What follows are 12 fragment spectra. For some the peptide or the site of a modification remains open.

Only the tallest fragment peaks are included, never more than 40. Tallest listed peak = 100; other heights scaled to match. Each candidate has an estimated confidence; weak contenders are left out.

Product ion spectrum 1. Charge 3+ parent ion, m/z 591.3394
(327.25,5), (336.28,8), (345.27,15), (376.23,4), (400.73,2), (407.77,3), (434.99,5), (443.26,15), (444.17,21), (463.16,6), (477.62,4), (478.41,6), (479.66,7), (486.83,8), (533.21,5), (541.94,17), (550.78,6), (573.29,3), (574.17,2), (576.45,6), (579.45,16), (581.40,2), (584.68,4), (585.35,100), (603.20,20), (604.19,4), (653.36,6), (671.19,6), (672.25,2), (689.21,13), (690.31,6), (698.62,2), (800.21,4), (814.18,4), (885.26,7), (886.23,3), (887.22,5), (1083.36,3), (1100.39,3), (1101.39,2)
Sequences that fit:
* [TMT6plex]-FLIPNASQ[Ammonia-loss]PESK[TMT6plex] 75%
Ions assigned:
(327.25,5) = unknown, (336.28,8) = unknown, (345.27,15) = y4^2, (376.23,4) = y1, (400.73,2) = y5^2, (407.77,3) = unknown, (434.99,5) = unknown, (443.26,15) = b6^2, (444.17,21) = y6^2, (463.16,6) = y2, (477.62,4) = b7-H2O^2, (478.41,6) = unknown, (479.66,7) = y7^2, (486.83,8) = unknown, (533.21,5) = b8-H2O^2, (541.94,17) = b8^2, (550.78,6) = unknown, (573.29,3) = unknown, (574.17,2) = unknown, (576.45,6) = unknown, (579.45,16) = unknown, (581.40,2) = unknown, (584.68,4) = unknown, (585.35,100) = unknown, (603.20,20) = b3, (604.19,4) = b3 M+1, (653.36,6) = unknown, (671.19,6) = y4-H2O, (672.25,2) = unknown, (689.21,13) = y4, (690.31,6) = y4 M+1, (698.62,2) = unknown, (800.21,4) = y5, (814.18,4) = b5, (885.26,7) = b6, (886.23,3) = b6 M+1, (887.22,5) = y6, (1083.36,3) = b8, (1100.39,3) = unknown, (1101.39,2) = unknown

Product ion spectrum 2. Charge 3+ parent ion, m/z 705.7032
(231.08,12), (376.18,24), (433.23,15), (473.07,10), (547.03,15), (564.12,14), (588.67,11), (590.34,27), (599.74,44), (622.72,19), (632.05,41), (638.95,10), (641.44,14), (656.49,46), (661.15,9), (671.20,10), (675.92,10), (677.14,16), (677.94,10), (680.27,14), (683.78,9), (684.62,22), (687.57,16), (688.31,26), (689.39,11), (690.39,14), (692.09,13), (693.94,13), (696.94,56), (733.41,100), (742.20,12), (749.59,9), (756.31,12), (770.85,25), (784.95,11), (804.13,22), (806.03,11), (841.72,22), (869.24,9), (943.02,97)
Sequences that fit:
* [TMT6plex]-NLQGLLQMAITAGSQEPD 60%
Ions assigned:
(231.08,12) = y2, (376.18,24) = unknown, (433.23,15) = unknown, (473.07,10) = unknown, (547.03,15) = unknown, (564.12,14) = unknown, (588.67,11) = unknown, (590.34,27) = unknown, (599.74,44) = b9^2, (622.72,19) = unknown, (632.05,41) = y6, (638.95,10) = unknown, (641.44,14) = unknown, (656.49,46) = b10^2, (661.15,9) = unknown, (671.20,10) = unknown, (675.92,10) = unknown, (677.14,16) = unknown, (677.94,10) = unknown, (680.27,14) = unknown, (683.78,9) = unknown, (684.62,22) = unknown, (687.57,16) = unknown, (688.31,26) = unknown, (689.39,11) = unknown, (690.39,14) = unknown, (692.09,13) = unknown, (693.94,13) = unknown, (696.94,56) = unknown, (733.41,100) = b12-H2O^2, (742.20,12) = b12^2, (749.59,9) = unknown, (756.31,12) = unknown, (770.85,25) = b13^2, (784.95,11) = unknown, (804.13,22) = y8, (806.03,11) = unknown, (841.72,22) = unknown, (869.24,9) = unknown, (943.02,97) = b16^2

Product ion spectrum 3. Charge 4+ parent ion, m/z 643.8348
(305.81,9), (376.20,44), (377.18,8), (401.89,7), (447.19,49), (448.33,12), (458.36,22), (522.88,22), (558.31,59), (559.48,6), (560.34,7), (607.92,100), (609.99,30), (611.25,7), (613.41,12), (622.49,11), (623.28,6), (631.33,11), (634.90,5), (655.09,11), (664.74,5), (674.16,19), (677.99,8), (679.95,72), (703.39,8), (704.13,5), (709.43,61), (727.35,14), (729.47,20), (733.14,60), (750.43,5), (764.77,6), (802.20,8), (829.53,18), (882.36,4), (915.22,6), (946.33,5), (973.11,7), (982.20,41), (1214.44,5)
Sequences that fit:
* [TMT6plex]-TTEQLIEAVNN[Deamidated]GDFEAYAK[TMT6plex] 85%
* [TMT6plex]-TTEQLIEAVN[Deamidated]NGDFEAYAK[TMT6plex] 10%
Localization is not certain.
Ions assigned for the first candidate:
(305.81,9) = y3^2, (376.20,44) = y1, (377.18,8) = y1 M+1, (401.89,7) = unknown, (447.19,49) = y2, (448.33,12) = y2 M+1, (458.36,22) = b6^2, (522.88,22) = b7^2, (558.31,59) = b8^2, (559.48,6) = unknown, (560.34,7) = unknown, (607.92,100) = b9^2, (609.99,30) = y3, (611.25,7) = unknown, (613.41,12) = unknown, (622.49,11) = y9^2, (623.28,6) = unknown, (631.33,11) = unknown, (634.90,5) = unknown, (655.09,11) = unknown, (664.74,5) = b10^2, (674.16,19) = unknown, (677.99,8) = unknown, (679.95,72) = y10^2, (703.39,8) = unknown, (704.13,5) = unknown, (709.43,61) = unknown, (727.35,14) = unknown, (729.47,20) = y11^2, (733.14,60) = unknown, (750.43,5) = unknown, (764.77,6) = y12^2, (802.20,8) = b5, (829.53,18) = y13^2, (882.36,4) = unknown, (915.22,6) = b6, (946.33,5) = b15^2, (973.11,7) = b16-H2O^2, (982.20,41) = b16^2, (1214.44,5) = b9

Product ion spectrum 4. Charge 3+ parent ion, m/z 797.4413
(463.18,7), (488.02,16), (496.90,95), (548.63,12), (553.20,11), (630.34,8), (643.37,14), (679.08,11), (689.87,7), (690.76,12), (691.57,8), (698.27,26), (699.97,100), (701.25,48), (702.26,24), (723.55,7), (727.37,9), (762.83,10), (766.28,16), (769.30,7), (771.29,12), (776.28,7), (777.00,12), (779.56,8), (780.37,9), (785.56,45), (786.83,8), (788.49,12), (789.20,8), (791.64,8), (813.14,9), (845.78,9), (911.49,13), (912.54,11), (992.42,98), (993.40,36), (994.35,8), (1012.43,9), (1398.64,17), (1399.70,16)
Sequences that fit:
* [TMT6plex]-LSLSAPLTTN[Deamidated]GLPESTDSK[TMT6plex] 95%
Ions assigned:
(463.18,7) = y2, (488.02,16) = unknown, (496.90,95) = y7^2, (548.63,12) = unknown, (553.20,11) = y8^2, (630.34,8) = b4, (643.37,14) = b11^2, (679.08,11) = y4, (689.87,7) = y11^2, (690.76,12) = b12-H2O^2, (691.57,8) = unknown, (698.27,26) = unknown, (699.97,100) = b12^2, (701.25,48) = b5, (702.26,24) = b5 M+1, (723.55,7) = unknown, (727.37,9) = unknown, (762.83,10) = unknown, (766.28,16) = y5, (769.30,7) = unknown, (771.29,12) = unknown, (776.28,7) = unknown, (777.00,12) = unknown, (779.56,8) = unknown, (780.37,9) = b6-H2O, (785.56,45) = unknown, (786.83,8) = unknown, (788.49,12) = unknown, (789.20,8) = unknown, (791.64,8) = precursor-H2O^3, (813.14,9) = b14^2, (845.78,9) = y14^2, (911.49,13) = b7, (912.54,11) = unknown, (992.42,98) = y7, (993.40,36) = y7 M+1, (994.35,8) = unknown, (1012.43,9) = b8, (1398.64,17) = b12, (1399.70,16) = b12 M+1

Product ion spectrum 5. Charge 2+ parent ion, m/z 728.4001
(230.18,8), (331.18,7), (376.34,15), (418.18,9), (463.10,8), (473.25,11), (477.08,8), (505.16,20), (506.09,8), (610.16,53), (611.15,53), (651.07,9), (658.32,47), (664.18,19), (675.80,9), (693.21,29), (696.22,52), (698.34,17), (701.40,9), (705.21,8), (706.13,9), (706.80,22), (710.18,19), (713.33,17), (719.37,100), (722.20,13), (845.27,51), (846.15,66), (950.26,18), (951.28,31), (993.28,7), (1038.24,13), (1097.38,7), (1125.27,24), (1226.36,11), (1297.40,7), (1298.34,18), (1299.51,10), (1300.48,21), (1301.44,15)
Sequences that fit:
* [TMT6plex]-TSSPQDFSK[TMT6plex] with an M+1 precursor 99%
Ions assigned:
(230.18,8) = unknown, (331.18,7) = b1, (376.34,15) = y1, (418.18,9) = b2, (463.10,8) = y2, (473.25,11) = unknown, (477.08,8) = a3, (505.16,20) = b3, (506.09,8) = b3 M+1, (610.16,53) = y3, (611.15,53) = unknown, (651.07,9) = unknown, (658.32,47) = unknown, (664.18,19) = unknown, (675.80,9) = unknown, (693.21,29) = unknown, (696.22,52) = unknown, (698.34,17) = unknown, (701.40,9) = unknown, (705.21,8) = unknown, (706.13,9) = unknown, (706.80,22) = unknown, (710.18,19) = unknown, (713.33,17) = b5-NH3, (719.37,100) = unknown, (722.20,13) = unknown, (845.27,51) = b6, (846.15,66) = unknown, (950.26,18) = y6, (951.28,31) = unknown, (993.28,7) = unknown, (1038.24,13) = unknown, (1097.38,7) = unknown, (1125.27,24) = unknown, (1226.36,11) = unknown, (1297.40,7) = unknown, (1298.34,18) = unknown, (1299.51,10) = unknown, (1300.48,21) = unknown, (1301.44,15) = unknown

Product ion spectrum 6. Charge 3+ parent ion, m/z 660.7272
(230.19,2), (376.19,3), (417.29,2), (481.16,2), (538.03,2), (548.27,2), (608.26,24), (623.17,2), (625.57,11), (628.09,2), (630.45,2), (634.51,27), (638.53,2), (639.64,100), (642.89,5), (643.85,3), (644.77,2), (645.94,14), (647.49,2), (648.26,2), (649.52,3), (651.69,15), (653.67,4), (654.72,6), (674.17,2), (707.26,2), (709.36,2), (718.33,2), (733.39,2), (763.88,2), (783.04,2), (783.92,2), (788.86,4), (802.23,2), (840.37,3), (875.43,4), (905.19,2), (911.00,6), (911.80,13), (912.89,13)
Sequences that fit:
* [TMT6plex]-ALMEC[Carbamidomethyl]ALEVK[TMT6plex]K[TMT6plex] with an M+1 precursor 90%
Ions assigned:
(230.19,2) = unknown, (376.19,3) = y1, (417.29,2) = unknown, (481.16,2) = unknown, (538.03,2) = unknown, (548.27,2) = unknown, (608.26,24) = unknown, (623.17,2) = unknown, (625.57,11) = unknown, (628.09,2) = unknown, (630.45,2) = unknown, (634.51,27) = unknown, (638.53,2) = unknown, (639.64,100) = unknown, (642.89,5) = unknown, (643.85,3) = unknown, (644.77,2) = unknown, (645.94,14) = unknown, (647.49,2) = unknown, (648.26,2) = unknown, (649.52,3) = unknown, (651.69,15) = unknown, (653.67,4) = y7^2, (654.72,6) = unknown, (674.17,2) = unknown, (707.26,2) = unknown, (709.36,2) = unknown, (718.33,2) = unknown, (733.39,2) = y2, (763.88,2) = unknown, (783.04,2) = unknown, (783.92,2) = unknown, (788.86,4) = unknown, (802.23,2) = unknown, (840.37,3) = unknown, (875.43,4) = unknown, (905.19,2) = unknown, (911.00,6) = unknown, (911.80,13) = unknown, (912.89,13) = unknown

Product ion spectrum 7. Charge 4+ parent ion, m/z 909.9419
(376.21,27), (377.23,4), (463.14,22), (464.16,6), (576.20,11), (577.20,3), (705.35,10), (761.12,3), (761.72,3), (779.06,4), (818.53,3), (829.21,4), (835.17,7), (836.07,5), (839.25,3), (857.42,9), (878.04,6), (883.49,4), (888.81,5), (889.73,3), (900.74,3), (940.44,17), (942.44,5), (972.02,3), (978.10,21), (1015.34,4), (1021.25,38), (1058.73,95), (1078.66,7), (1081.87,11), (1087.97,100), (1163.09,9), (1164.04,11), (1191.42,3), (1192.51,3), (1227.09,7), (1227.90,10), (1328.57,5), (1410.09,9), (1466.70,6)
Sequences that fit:
* [TMT6plex]-AC[Carbamidomethyl]GSVADC[Carbamidomethyl]TFEELC[Carbamidomethyl]ERPLGASDYLELSK[TMT6plex] with an M+1 precursor 99%
Ions assigned:
(376.21,27) = y1, (377.23,4) = y1 M+1, (463.14,22) = y2, (464.16,6) = y2 M+1, (576.20,11) = y3, (577.20,3) = y3 M+1, (705.35,10) = y4, (761.12,3) = unknown, (761.72,3) = unknown, (779.06,4) = unknown, (818.53,3) = y5, (829.21,4) = y19^3, (835.17,7) = unknown, (836.07,5) = unknown, (839.25,3) = unknown, (857.42,9) = unknown, (878.04,6) = unknown, (883.49,4) = unknown, (888.81,5) = unknown, (889.73,3) = unknown, (900.74,3) = unknown, (940.44,17) = unknown, (942.44,5) = unknown, (972.02,3) = unknown, (978.10,21) = y23^3, (1015.34,4) = unknown, (1021.25,38) = unknown, (1058.73,95) = b26^3 or y26^3, (1078.66,7) = unknown, (1081.87,11) = unknown, (1087.97,100) = unknown, (1163.09,9) = b18^2, (1164.04,11) = unknown, (1191.42,3) = b19^2, (1192.51,3) = unknown, (1227.09,7) = b20^2, (1227.90,10) = unknown, (1328.57,5) = unknown, (1410.09,9) = b23^2, (1466.70,6) = unknown

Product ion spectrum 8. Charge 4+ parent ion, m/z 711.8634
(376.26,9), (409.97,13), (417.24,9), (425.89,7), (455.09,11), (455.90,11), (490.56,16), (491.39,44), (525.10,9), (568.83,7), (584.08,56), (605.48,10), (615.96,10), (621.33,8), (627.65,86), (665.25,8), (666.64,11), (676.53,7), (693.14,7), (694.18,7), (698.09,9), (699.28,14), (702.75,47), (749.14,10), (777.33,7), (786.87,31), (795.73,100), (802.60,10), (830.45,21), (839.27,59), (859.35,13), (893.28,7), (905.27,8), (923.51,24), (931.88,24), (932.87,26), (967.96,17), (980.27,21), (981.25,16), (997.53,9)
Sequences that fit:
* [TMT6plex]-GSIYC[Carbamidomethyl]VAWSPC[Carbamidomethyl]GQLLATGSNDK[TMT6plex] with an M+2 precursor 90%
Ions assigned:
(376.26,9) = y1, (409.97,13) = unknown, (417.24,9) = unknown, (425.89,7) = y6^2, (455.09,11) = unknown, (455.90,11) = unknown, (490.56,16) = unknown, (491.39,44) = y2, (525.10,9) = unknown, (568.83,7) = unknown, (584.08,56) = unknown, (605.48,10) = y3, (615.96,10) = unknown, (621.33,8) = unknown, (627.65,86) = unknown, (665.25,8) = unknown, (666.64,11) = unknown, (676.53,7) = unknown, (693.14,7) = unknown, (694.18,7) = unknown, (698.09,9) = unknown, (699.28,14) = unknown, (702.75,47) = unknown, (749.14,10) = y5, (777.33,7) = unknown, (786.87,31) = unknown, (795.73,100) = y13^2, (802.60,10) = unknown, (830.45,21) = unknown, (839.27,59) = y14^2 or b13-H2O^2, (859.35,13) = unknown, (893.28,7) = unknown, (905.27,8) = b14^2, (923.51,24) = unknown, (931.88,24) = y15^2, (932.87,26) = unknown, (967.96,17) = y16^2, (980.27,21) = b7, (981.25,16) = b7 M+1, (997.53,9) = unknown

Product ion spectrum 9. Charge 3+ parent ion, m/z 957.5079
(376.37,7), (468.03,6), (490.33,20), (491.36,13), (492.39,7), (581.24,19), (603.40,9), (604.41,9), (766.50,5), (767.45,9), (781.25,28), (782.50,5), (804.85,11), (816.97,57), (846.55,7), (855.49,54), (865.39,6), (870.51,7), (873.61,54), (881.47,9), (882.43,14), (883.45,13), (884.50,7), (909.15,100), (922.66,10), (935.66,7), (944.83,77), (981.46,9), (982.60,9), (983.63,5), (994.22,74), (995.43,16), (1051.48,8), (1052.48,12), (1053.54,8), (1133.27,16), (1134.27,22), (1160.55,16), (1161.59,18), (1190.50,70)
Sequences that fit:
* [TMT6plex]-VSGGSGSSSSPFLDLTPEPGAAVYK[TMT6plex] with an M+2 precursor 45%
Ions assigned:
(376.37,7) = y1, (468.03,6) = y7^2, (490.33,20) = unknown, (491.36,13) = unknown, (492.39,7) = unknown, (581.24,19) = unknown, (603.40,9) = unknown, (604.41,9) = unknown, (766.50,5) = unknown, (767.45,9) = unknown, (781.25,28) = unknown, (782.50,5) = unknown, (804.85,11) = b15^2, (816.97,57) = unknown, (846.55,7) = unknown, (855.49,54) = unknown, (865.39,6) = unknown, (870.51,7) = unknown, (873.61,54) = unknown, (881.47,9) = unknown, (882.43,14) = unknown, (883.45,13) = unknown, (884.50,7) = unknown, (909.15,100) = unknown, (922.66,10) = unknown, (935.66,7) = b9, (944.83,77) = unknown, (981.46,9) = unknown, (982.60,9) = unknown, (983.63,5) = unknown, (994.22,74) = unknown, (995.43,16) = unknown, (1051.48,8) = unknown, (1052.48,12) = unknown, (1053.54,8) = unknown, (1133.27,16) = unknown, (1134.27,22) = unknown, (1160.55,16) = y9, (1161.59,18) = y21-NH3^2 or y21-H2O^2, (1190.50,70) = unknown

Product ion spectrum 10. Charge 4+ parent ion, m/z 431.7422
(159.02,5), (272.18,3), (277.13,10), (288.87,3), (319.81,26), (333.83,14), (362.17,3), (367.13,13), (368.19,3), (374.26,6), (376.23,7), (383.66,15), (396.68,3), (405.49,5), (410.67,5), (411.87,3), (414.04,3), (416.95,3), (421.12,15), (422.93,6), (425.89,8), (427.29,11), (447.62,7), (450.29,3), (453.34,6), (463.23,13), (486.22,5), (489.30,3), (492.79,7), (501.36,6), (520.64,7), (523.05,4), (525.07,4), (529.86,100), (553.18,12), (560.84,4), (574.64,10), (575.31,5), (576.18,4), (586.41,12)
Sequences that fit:
* [TMT6plex]-HWIGC[Carbamidomethyl]GAHLSK[TMT6plex] 99%
Ions assigned:
(159.02,5) = imm. W, (272.18,3) = unknown, (277.13,10) = b2^2, (288.87,3) = unknown, (319.81,26) = unknown, (333.83,14) = b3^2, (362.17,3) = unknown, (367.13,13) = b1, (368.19,3) = b1 M+1, (374.26,6) = unknown, (376.23,7) = y1, (383.66,15) = b8^3 or y5-H2O^2, (396.68,3) = unknown, (405.49,5) = unknown, (410.67,5) = unknown, (411.87,3) = unknown, (414.04,3) = unknown, (416.95,3) = unknown, (421.12,15) = y6^2 or b9^3, (422.93,6) = unknown, (425.89,8) = unknown, (427.29,11) = precursor-H2O^4, (447.62,7) = unknown, (450.29,3) = unknown, (453.34,6) = unknown, (463.23,13) = y2, (486.22,5) = unknown, (489.30,3) = unknown, (492.79,7) = unknown, (501.36,6) = y7^2, (520.64,7) = unknown, (523.05,4) = unknown, (525.07,4) = unknown, (529.86,100) = y8^2, (553.18,12) = b2, (560.84,4) = unknown, (574.64,10) = b8^2, (575.31,5) = unknown, (576.18,4) = unknown, (586.41,12) = y9^2

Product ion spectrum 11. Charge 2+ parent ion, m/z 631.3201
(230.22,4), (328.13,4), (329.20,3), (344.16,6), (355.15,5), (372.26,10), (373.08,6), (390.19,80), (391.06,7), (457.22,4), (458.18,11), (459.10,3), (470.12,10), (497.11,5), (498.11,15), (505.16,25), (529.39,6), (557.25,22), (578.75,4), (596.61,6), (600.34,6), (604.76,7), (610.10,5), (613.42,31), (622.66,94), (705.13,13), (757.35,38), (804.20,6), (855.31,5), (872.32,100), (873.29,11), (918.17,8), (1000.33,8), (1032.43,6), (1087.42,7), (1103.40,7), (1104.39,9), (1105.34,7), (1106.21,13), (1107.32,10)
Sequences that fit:
* [TMT6plex]-NNVAEN[Deamidated]QSR 99%
Ions assigned:
(230.22,4) = unknown, (328.13,4) = unknown, (329.20,3) = unknown, (344.16,6) = b1, (355.15,5) = unknown, (372.26,10) = unknown, (373.08,6) = unknown, (390.19,80) = y3, (391.06,7) = y3 M+1, (457.22,4) = unknown, (458.18,11) = b2, (459.10,3) = b2 M+1, (470.12,10) = unknown, (497.11,5) = unknown, (498.11,15) = unknown, (505.16,25) = y4, (529.39,6) = a3, (557.25,22) = b3, (578.75,4) = unknown, (596.61,6) = unknown, (600.34,6) = a4, (604.76,7) = unknown, (610.10,5) = unknown, (613.42,31) = unknown, (622.66,94) = precursor-H2O^2, (705.13,13) = y6, (757.35,38) = b5, (804.20,6) = y7, (855.31,5) = b6-NH3, (872.32,100) = b6, (873.29,11) = b6 M+1, (918.17,8) = unknown, (1000.33,8) = b7, (1032.43,6) = unknown, (1087.42,7) = b8, (1103.40,7) = unknown, (1104.39,9) = unknown, (1105.34,7) = unknown, (1106.21,13) = unknown, (1107.32,10) = unknown

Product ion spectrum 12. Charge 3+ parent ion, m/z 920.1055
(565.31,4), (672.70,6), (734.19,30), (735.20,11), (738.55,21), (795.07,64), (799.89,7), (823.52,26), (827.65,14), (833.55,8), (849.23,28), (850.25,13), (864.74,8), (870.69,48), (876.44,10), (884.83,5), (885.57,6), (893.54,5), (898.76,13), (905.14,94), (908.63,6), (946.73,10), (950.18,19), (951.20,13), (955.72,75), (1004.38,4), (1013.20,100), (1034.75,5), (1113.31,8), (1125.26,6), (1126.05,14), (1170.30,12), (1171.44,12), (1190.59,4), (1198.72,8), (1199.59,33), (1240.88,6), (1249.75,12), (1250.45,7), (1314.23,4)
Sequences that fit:
* [TMT6plex]-LDWSHNFTNMLGYTDPQFTEL 99%
Ions assigned:
(565.31,4) = b7^2, (672.70,6) = b9^2, (734.19,30) = y6, (735.20,11) = y6 M+1, (738.55,21) = b10^2, (795.07,64) = b11^2, (799.89,7) = unknown, (823.52,26) = b12^2, (827.65,14) = unknown, (833.55,8) = unknown, (849.23,28) = y7, (850.25,13) = unknown, (864.74,8) = unknown, (870.69,48) = unknown, (876.44,10) = unknown, (884.83,5) = unknown, (885.57,6) = unknown, (893.54,5) = unknown, (898.76,13) = unknown, (905.14,94) = b13^2, (908.63,6) = unknown, (946.73,10) = b14-NH3^2 or b14-H2O^2, (950.18,19) = y8, (951.20,13) = y8 M+1, (955.72,75) = b14^2, (1004.38,4) = unknown, (1013.20,100) = b15^2, (1034.75,5) = unknown, (1113.31,8) = y9, (1125.26,6) = b17^2, (1126.05,14) = unknown, (1170.30,12) = y10, (1171.44,12) = unknown, (1190.59,4) = unknown, (1198.72,8) = unknown, (1199.59,33) = unknown, (1240.88,6) = unknown, (1249.75,12) = b19^2, (1250.45,7) = unknown, (1314.23,4) = b20^2

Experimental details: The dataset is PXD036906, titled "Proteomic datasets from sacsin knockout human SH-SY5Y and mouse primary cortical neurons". The biological material was derived from Mus musculus. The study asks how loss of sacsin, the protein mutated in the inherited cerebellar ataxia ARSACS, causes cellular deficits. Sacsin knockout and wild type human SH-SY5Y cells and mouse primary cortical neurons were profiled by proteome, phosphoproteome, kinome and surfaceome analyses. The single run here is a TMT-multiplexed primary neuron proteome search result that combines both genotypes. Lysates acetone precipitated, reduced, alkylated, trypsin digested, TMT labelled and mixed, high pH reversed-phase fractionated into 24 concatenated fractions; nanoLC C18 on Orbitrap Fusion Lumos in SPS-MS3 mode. Enzymatic digestion was performed using trypsin. MS2 fragmentation method: CID. Fragments were measured at unit resolution, so match them within 0.5 m/z.